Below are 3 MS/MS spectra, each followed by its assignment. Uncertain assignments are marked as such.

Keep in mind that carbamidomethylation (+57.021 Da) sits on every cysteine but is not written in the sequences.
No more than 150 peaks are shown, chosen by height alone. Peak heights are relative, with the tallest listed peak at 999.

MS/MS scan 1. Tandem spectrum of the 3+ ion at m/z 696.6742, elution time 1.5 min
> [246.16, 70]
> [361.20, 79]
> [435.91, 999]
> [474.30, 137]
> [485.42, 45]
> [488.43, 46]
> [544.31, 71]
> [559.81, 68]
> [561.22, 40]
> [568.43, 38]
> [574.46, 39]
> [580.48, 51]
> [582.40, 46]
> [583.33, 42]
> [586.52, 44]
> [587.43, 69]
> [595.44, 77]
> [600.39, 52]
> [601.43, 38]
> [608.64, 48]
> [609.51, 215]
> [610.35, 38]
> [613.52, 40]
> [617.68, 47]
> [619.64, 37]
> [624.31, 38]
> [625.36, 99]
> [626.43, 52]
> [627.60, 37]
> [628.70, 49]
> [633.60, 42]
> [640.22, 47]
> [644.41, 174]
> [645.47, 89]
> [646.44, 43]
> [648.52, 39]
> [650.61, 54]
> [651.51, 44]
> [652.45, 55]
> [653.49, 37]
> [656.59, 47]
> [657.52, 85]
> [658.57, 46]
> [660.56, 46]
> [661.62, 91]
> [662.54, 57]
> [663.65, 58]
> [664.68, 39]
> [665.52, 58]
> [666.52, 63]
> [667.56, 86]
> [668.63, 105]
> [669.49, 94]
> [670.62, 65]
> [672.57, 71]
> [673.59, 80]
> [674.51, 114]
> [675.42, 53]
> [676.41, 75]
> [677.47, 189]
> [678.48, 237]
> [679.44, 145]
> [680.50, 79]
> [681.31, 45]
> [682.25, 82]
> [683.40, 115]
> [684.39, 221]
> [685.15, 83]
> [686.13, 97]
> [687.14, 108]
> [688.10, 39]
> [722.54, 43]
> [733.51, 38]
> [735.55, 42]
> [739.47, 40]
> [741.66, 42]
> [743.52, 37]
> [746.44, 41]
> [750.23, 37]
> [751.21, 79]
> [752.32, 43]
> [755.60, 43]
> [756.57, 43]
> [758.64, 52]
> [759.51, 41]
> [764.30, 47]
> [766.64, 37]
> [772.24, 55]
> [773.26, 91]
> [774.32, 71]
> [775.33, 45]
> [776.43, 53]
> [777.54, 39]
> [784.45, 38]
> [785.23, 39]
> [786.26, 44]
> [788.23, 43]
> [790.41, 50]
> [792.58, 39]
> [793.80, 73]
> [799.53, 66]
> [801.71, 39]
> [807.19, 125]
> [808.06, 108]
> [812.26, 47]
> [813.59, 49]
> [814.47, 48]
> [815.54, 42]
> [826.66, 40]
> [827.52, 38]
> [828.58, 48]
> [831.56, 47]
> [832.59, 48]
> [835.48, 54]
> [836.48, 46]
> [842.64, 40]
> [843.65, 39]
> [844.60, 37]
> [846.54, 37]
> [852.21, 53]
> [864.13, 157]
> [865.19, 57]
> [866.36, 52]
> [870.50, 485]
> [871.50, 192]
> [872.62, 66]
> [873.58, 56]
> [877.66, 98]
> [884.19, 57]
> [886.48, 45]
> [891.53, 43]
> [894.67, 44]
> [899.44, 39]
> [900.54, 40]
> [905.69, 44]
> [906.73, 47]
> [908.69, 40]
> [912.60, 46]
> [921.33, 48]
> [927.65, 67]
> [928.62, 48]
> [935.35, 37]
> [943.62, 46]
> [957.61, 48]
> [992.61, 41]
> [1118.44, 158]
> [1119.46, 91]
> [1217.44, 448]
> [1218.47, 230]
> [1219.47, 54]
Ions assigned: [(246.16, "y(2)"), (361.20, "y(3)"), (474.30, "y(4)"), (587.43, "y(5)"), (644.41, "y(6)"), (870.50, "y(8)"), (435.91, "y(8)^2+"), (657.52, "y(12)^2+"), (877.66, "y(16)^2+"), (544.31, "b(4)"), (1118.44, "b(9)"), (1217.44, "b(10)"), (609.51, "b(10)^2+"), (864.13, "b(15)^2+"), (645.47, "y(6) isotope"), (871.50, "y(8) isotope"), (1119.46, "b(9) isotope"), (1218.47, "b(10) isotope")]
Candidate: WFPLTENDDVPEGLLDAR at M+1
Estimated probability: 99%
Also possible: none found
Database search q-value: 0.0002

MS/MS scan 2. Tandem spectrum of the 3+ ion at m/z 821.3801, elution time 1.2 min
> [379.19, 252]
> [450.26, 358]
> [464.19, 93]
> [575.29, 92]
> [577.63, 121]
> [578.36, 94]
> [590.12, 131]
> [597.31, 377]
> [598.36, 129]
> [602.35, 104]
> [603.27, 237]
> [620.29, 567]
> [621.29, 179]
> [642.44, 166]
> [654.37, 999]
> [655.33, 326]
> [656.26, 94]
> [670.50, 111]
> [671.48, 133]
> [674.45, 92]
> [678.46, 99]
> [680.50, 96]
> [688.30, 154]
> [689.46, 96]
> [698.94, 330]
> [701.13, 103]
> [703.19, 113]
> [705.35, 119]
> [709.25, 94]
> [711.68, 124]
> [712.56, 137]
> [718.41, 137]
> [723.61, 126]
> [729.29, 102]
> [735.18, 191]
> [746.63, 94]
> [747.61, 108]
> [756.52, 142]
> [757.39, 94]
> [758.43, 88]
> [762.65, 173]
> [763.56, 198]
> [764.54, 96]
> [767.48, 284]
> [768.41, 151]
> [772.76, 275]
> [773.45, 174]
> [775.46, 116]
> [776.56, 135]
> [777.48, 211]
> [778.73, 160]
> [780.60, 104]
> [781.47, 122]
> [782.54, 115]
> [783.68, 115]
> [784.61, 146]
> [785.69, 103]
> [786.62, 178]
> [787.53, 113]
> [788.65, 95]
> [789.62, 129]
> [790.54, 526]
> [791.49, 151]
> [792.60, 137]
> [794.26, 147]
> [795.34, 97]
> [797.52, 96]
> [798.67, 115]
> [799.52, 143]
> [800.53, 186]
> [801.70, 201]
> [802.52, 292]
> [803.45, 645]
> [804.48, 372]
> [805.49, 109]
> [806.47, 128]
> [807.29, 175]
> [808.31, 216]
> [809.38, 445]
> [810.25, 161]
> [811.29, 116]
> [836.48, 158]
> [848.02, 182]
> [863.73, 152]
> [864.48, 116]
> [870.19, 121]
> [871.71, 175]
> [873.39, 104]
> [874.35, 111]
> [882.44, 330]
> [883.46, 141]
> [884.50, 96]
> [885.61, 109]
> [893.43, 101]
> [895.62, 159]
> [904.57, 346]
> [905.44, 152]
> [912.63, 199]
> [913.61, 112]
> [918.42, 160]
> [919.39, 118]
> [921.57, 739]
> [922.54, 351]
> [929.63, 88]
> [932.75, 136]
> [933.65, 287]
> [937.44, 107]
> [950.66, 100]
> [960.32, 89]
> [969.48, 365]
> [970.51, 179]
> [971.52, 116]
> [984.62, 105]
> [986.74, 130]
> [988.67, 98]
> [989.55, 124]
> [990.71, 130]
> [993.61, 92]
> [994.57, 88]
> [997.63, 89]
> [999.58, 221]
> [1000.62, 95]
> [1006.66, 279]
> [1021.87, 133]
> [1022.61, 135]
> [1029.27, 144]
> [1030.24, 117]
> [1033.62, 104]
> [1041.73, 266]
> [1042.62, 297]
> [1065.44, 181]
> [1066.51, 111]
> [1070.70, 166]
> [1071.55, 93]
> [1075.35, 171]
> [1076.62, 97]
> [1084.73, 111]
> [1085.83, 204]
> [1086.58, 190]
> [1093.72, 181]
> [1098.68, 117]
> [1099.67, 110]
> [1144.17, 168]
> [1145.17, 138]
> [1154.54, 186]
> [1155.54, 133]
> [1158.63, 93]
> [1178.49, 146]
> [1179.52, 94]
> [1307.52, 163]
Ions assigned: [(379.19, "y(3)"), (450.26, "y(4)"), (597.31, "y(5)"), (654.37, "y(6)"), (767.48, "y(7)"), (882.44, "y(8)"), (969.48, "y(9)"), (1154.54, "y(11)"), (642.44, "y(12)^2+"), (698.94, "y(13)^2+"), (921.57, "y(17)^2+"), (999.58, "y(19)^2+"), (464.19, "b(4)"), (620.29, "b(6)"), (937.44, "b(9)"), (1065.44, "b(10)"), (1178.49, "b(11)"), (1307.52, "b(12)"), (790.54, "b(15)^2+"), (848.02, "b(16)^2+"), (904.57, "b(17)^2+"), (1006.66, "b(19)^2+"), (1070.70, "b(21)^2+"), (1144.17, "b(22)^2+"), (603.27, "b(6)-NH3"), (598.36, "y(5) isotope"), (621.29, "b(6) isotope"), (655.33, "y(6) isotope"), (768.41, "y(7) isotope"), (883.46, "y(8) isotope"), (970.51, "y(9) isotope"), (1066.51, "b(10) isotope"), (1155.54, "y(11) isotope"), (1179.52, "b(11) isotope")]
Candidate: YNDAGVDTTQLEGQSDLGFAGFR at M+1
Estimated probability: 99%
Also possible: none found
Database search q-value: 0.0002

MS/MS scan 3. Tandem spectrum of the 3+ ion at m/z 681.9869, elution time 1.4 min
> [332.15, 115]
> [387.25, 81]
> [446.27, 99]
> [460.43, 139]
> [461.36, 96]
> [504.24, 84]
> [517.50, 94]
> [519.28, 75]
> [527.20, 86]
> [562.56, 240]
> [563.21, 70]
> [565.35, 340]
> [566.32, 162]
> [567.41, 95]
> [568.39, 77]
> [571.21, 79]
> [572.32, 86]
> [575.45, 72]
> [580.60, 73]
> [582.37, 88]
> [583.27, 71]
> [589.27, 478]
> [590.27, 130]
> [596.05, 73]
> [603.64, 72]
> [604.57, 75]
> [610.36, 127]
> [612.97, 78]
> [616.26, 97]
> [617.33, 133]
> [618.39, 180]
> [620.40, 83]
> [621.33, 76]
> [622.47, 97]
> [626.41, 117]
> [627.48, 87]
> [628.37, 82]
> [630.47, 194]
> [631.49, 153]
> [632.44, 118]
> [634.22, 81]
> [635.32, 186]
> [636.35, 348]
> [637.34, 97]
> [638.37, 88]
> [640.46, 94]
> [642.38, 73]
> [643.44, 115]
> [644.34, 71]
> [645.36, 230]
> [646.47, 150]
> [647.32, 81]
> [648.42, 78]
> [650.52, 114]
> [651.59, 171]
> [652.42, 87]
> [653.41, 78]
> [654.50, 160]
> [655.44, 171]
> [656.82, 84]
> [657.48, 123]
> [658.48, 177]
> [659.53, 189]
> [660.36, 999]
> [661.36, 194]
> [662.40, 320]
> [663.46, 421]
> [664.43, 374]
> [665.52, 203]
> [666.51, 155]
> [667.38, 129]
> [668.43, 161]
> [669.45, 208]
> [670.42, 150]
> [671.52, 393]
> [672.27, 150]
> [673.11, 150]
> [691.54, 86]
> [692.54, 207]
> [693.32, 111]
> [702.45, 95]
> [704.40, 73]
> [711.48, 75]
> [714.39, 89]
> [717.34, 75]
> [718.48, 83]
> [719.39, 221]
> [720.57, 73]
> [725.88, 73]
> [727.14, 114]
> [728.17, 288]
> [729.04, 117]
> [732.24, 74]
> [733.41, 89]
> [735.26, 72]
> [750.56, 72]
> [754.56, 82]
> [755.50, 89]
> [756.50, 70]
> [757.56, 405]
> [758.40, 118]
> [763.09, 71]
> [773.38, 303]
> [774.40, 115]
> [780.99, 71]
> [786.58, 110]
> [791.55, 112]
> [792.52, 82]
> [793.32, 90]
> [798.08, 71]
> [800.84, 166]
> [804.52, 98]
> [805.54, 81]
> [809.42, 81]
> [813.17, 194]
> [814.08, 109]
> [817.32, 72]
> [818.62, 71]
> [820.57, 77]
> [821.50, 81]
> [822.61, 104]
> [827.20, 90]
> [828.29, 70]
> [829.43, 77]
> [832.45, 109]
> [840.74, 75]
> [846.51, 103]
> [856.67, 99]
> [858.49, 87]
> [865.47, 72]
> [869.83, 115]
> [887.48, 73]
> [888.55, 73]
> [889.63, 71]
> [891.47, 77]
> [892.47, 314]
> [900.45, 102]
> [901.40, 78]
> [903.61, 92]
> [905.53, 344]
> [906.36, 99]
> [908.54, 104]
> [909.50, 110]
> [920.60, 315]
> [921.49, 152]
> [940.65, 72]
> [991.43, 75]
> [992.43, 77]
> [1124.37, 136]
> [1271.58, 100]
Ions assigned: [(332.15, "y(4)"), (589.27, "y(6)"), (660.36, "y(7)"), (773.38, "y(8)"), (920.60, "y(9)"), (991.43, "y(10)"), (626.41, "y(12)^2+"), (909.50, "y(16)^2+"), (519.28, "b(4)"), (793.32, "b(6)"), (1124.37, "b(9)"), (1271.58, "b(10)"), (636.35, "b(10)^2+"), (892.47, "b(15)^2+"), (571.21, "y(6)-H2O"), (642.38, "y(7)-H2O"), (590.27, "y(6) isotope"), (661.36, "y(7) isotope"), (774.40, "y(8) isotope"), (921.49, "y(9) isotope")]
Candidate: LLYECNP(+15.99)M(+15.99)AFLAEQAGGK
Estimated probability: 70%
Also possible: anything else, probability 30%

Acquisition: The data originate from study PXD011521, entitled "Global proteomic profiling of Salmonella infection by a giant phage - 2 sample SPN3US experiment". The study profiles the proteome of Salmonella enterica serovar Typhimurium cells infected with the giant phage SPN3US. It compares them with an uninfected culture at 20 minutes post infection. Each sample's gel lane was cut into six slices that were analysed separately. enzyme=trypsin. Acquisition was done on LTQ Orbitrap Velos. The fragment scans are low resolution (about ±0.5 m/z).